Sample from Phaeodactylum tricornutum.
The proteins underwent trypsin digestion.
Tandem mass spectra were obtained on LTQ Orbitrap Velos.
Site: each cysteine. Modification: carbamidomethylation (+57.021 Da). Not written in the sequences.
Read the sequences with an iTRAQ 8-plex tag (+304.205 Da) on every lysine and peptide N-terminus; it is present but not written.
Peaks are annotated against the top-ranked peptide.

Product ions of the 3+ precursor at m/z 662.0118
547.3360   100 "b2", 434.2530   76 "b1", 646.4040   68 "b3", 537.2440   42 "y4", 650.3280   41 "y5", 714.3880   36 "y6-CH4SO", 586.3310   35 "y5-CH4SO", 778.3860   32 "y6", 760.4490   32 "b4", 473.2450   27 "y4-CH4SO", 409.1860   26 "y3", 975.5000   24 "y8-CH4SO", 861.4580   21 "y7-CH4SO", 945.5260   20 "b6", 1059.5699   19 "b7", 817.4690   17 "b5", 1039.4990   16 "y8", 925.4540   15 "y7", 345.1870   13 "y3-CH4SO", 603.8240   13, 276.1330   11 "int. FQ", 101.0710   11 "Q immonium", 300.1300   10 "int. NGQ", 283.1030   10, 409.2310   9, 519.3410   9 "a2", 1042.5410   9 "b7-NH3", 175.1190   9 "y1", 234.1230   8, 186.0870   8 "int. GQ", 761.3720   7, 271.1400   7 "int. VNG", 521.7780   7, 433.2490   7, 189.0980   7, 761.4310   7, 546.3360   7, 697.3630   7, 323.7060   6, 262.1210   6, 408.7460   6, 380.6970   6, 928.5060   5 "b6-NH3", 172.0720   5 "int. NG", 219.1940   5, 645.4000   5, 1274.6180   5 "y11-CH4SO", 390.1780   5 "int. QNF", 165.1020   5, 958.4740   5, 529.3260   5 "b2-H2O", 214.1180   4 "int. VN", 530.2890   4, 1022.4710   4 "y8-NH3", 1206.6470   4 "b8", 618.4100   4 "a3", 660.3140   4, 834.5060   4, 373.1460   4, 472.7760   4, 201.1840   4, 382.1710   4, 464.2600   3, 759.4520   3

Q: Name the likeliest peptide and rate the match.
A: EIVNGQNFQIQSM[+15.9949]R [0.99]

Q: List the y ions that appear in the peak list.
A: y1, y3, y4, y5, y6, y7 and y8.